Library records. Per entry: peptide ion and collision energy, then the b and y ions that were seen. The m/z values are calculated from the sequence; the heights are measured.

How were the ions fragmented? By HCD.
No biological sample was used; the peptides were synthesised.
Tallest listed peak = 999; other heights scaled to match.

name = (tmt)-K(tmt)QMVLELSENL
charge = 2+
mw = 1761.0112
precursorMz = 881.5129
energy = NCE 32
m/z	intensity	label
132.102	20	y1
246.145	90	y2
462.219	20	y4
529.843	270	b5^2
587.428	70	b1
594.365	999	b6^2
650.907	549	b7^2
694.423	360	b8^2
715.487	40	b2
758.944	350	b9^2
815.966	290	b10^2
817.430	40	y7
846.527	60	b3
945.596	120	b4
1058.680	80	b5
1187.722	150	b6
1300.806	70	b7
1387.838	30	b8
1516.881	20	b9
$$$$

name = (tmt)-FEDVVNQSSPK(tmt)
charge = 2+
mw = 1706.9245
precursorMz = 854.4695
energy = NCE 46
m/z	intensity	label
376.276	120	y1
377.239	150	b1
473.328	290	y2
506.281	150	b2
560.361	40	y3
621.308	999	b3
647.393	30	y4
720.377	170	b4
775.451	10	y5
819.445	70	b5
889.494	10	y6
933.488	40	b6
1061.547	10	b7
$$$$

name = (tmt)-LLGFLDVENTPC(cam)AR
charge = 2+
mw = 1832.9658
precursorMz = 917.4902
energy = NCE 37
m/z	intensity	label
175.119	270	y1
246.156	70	y2
343.254	999	b1
406.187	20	y3
456.338	450	b2
503.239	330	y4
513.360	370	b3
604.287	120	y5
660.428	340	b4
661.314	10	y11^2
718.330	280	y6
773.512	150	b5
847.373	110	y7
888.539	679	b6
946.441	779	y8
987.608	150	b7
1061.468	190	y9
1116.650	150	b8
1174.552	160	y10
1230.693	110	b9
1321.620	90	y11
1331.741	60	b10
1378.642	350	y12
1491.726	320	y13
1588.824	10	b12
1659.861	40	b13
$$$$

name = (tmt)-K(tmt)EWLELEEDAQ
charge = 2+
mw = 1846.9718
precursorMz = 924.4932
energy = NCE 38
m/z	intensity	label
147.076	260	y1
218.114	100	y2
333.140	10	y3
572.842	999	b5^2
587.428	110	b1
629.384	350	b6^2
693.905	450	b7^2
716.471	120	b2
758.427	160	b8^2
815.940	689	b9^2
851.459	50	b10^2
902.550	100	b3
1015.634	90	b4
1144.677	160	b5
1257.761	40	b6
1386.803	40	b7
1515.846	10	b8
1630.873	30	b9
$$$$

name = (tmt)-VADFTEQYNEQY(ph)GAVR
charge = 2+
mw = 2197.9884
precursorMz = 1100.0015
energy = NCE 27
m/z	intensity	label
175.119	350	y1
274.187	60	y2
329.239	430	b1
345.224	20	y3
400.276	280	b2
402.246	100	y4
515.303	999	b3
645.276	60	y5
662.371	160	b4
763.419	130	b5
773.334	110	y6
892.461	210	b6
902.377	40	y7
935.886	10	y15^2
1016.420	130	y8
1020.520	170	b7
1179.483	120	y9
1183.583	100	b8
1297.626	60	b9
1307.542	30	y10
1426.669	80	b10
1436.584	50	y11
1537.632	70	y12
1554.727	20	b11
1684.700	250	y13
1799.727	50	y14
1870.764	70	y15
$$$$

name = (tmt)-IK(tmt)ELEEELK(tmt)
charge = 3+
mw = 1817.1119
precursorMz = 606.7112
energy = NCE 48
m/z	intensity	label
343.254	649	b1
350.760	220	b2^2
376.276	999	y1
415.281	789	b3^2
471.823	220	b4^2
489.360	529	y2
536.344	400	b5^2
600.866	280	b6^2
618.402	220	y3
665.387	110	b7^2
700.512	90	b2
721.929	20	b8^2
738.440	40	y8^2
747.445	180	y4
829.555	160	b3
876.488	110	y5
942.639	60	b4
989.572	70	y6
1071.681	70	b5
1118.614	30	y7
1200.724	40	b6
$$$$

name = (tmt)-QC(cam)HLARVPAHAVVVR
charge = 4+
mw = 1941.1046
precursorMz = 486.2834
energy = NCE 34
m/z	intensity	label
175.119	210	y1
274.187	40	y2
328.163	60	b3^2
332.518	20	b6^3
340.714	150	y6^2
358.229	50	b1
365.541	30	b7^3
373.256	200	y3
384.705	30	b4^2
397.892	20	b8^3
420.223	10	b5^2
421.571	60	b9^3
424.759	10	y8^2
467.257	300	b10^3
472.324	340	y4
490.936	160	b11^3
498.274	60	b6^2
518.259	50	b2
523.959	60	b12^3
543.361	470	y5
547.808	70	b7^2
587.862	80	y11^2
596.335	130	b8^2
631.853	999	b9^2
644.404	80	y12^2
655.318	20	b3
680.420	30	y6
700.383	70	b10^2
$$$$

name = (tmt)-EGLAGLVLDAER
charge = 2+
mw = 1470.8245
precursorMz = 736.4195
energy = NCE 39
m/z	intensity	label
175.119	559	y1
304.162	40	y2
359.213	240	b1
375.199	999	y3
416.234	210	b2
490.226	60	y4
529.318	230	b3
600.355	160	b4
603.310	50	y5
657.377	290	b5
702.378	50	y6
770.461	370	b6
815.462	20	y7
869.529	200	b7
872.484	90	y8
943.521	110	y9
982.613	40	b8
1056.605	30	y10
1097.640	190	b9
1113.626	160	y11
1168.677	20	b10
1297.720	50	b11
$$$$

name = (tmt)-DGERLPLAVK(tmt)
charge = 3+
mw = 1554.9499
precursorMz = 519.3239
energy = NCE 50
m/z	intensity	label
344.185	500	b4^2
345.197	579	b1
376.276	999	y1
400.727	20	b5^2
402.219	270	b2
449.253	70	b6^2
475.344	350	y2
505.795	90	b7^2
513.355	30	y7^2
531.261	500	b3
541.314	70	b8^2
546.381	480	y3
606.387	70	y9^2
659.465	170	y4
687.362	50	b4
869.602	20	y6
897.499	20	b6
$$$$

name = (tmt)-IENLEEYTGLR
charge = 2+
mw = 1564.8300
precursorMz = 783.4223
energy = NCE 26
m/z	intensity	label
175.119	756	y1
288.203	54	y2
343.254	945	b1
345.224	135	y3
446.272	108	y4
472.297	756	b2
586.340	243	b3
609.336	837	y5
699.424	324	b4
738.378	621	y6
828.466	675	b5
867.421	216	y7
957.509	999	b6
980.505	189	y8
1094.548	675	y9
1120.572	351	b7
1221.620	297	b8
1223.590	999	y10
1278.641	324	b9
1391.726	378	b10
$$$$

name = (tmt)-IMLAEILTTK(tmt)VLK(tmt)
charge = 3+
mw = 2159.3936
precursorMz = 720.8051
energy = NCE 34
m/z	intensity	label
343.254	999	b1
376.276	539	y1
473.347	150	y4^2
474.295	480	b2
489.360	410	y2
523.871	250	y5^2
574.394	440	y6^2
587.379	350	b3
588.428	340	y3
630.936	300	y7^2
658.416	260	b4
687.478	340	y8^2
752.000	260	y9^2
786.994	410	b10^2
836.528	360	b11^2
844.060	360	y11^2
893.070	240	b12^2
900.543	470	b6
909.581	879	y12^2
945.686	150	y4
1013.627	240	b7
1046.734	180	y5
1114.674	110	b8
1147.781	250	y6
1260.865	190	y7
1373.950	50	y8
1502.992	40	y9
1574.029	60	y10
$$$$

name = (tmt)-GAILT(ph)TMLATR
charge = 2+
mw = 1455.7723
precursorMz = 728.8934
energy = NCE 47
m/z	intensity	label
175.119	879	y1
276.167	160	y2
287.192	490	b1
347.204	180	y3
358.229	999	b2
460.288	120	y4
471.313	919	b3
584.397	310	b4
591.328	100	y5
692.376	150	y6
$$$$